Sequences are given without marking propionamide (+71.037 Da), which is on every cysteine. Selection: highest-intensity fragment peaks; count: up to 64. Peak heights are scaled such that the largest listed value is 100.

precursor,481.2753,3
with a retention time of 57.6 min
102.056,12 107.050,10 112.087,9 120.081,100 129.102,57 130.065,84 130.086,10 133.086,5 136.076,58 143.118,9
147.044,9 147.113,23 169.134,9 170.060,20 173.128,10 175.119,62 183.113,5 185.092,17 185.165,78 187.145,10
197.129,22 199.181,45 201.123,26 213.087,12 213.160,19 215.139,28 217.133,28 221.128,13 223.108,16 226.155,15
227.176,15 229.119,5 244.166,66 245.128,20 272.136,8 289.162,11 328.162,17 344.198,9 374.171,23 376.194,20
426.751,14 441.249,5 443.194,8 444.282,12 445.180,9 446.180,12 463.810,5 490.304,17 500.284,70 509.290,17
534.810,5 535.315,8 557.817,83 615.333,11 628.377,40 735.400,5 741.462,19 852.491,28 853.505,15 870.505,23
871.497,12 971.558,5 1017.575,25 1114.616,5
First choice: VLDPFT[Formyl]IKPLDR - very likely, 90%
Monoisotopic mass: 1440.7977 Da
Matched intensity: 52%
Protein's organism: Homo sapiens
Order not fixed by the main ion series: V1-L2, P9-D11
Labelled peaks: 112.087 imm. R-NH3 | 120.081 imm. F | 175.119 y_1 | 185.092 int DP-CO | 185.165 a_2 | 201.123 int LD-CO | 213.087 int DP | 213.160 b_2 | 217.133 int PF-CO | 226.155 int KP | 229.119 int LD | 245.128 int PF | 272.136 y_2-H2O | 374.171 int PFT[Formyl] | 426.751 y_7-H2O++ | 500.284 y_4 | 509.290 y_8++ | 557.817 y_9++ | 615.333 y_10++ | 628.377 y_5 | 741.462 y_6 | 852.491 y_7-H2O | 870.505 y_7 | 1017.575 y_8 | 1114.616 y_9

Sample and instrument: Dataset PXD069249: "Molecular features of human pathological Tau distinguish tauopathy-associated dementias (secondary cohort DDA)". Species sampled: Homo sapiens. Proteolysis was carried out with trypsin. The instrument in this experiment was Q Exactive HF; ions were fragmented by HCD.